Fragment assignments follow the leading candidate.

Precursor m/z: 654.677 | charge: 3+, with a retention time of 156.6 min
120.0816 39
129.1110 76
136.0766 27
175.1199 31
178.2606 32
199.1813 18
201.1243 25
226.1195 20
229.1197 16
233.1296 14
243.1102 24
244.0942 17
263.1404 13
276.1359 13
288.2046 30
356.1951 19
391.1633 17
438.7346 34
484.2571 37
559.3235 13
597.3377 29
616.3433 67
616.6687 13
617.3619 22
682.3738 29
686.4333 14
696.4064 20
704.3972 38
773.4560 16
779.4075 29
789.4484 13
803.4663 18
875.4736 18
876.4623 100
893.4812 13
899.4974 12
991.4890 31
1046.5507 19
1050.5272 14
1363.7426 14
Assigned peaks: 175.1199 [y1 +R], 559.3235 [y5], 616.3433 [y6 +G], 779.4075 [y7 +Y], 876.4623 [y8 +P], 438.7346 [y8 2+], 991.4890 [y9 +D], 243.1102 [b2 +NQ], 356.1951 [b3 +L], 484.2571 [b4 +Q], 597.3377 [b5 +I], 696.4064 [b6 +V], 201.1243 [int SL], 244.0942 [int QD], 276.1359 [int FQ], 391.1633 [int FQD], 120.0816 [imm(F)], 136.0766 [imm(Y)]
What it could be:
  NQLQIVFQDPYGSLSPR (0.99)
Modified residues: none; Molecular formula: C88H136N24O27; Bond coverage: 11 of 16; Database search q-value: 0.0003; Taxon: Rhizobium etli; Measured neutral mass: 1961.009 Da; Residues the ladder does not order: N1-Q2, F7-Q8, S13-P16

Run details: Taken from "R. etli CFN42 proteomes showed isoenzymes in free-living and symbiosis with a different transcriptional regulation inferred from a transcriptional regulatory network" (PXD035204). This sample is of Rhizobium etli CFN 42 origin. The sample: strain: CFN42; material: bacteroids from root nodules; setting: symbiosis with Phaseolus vulgaris; time: 18 days post-inoculation. Protease used: trypsin. Which instrument and fragmentation? LTQ and HCD.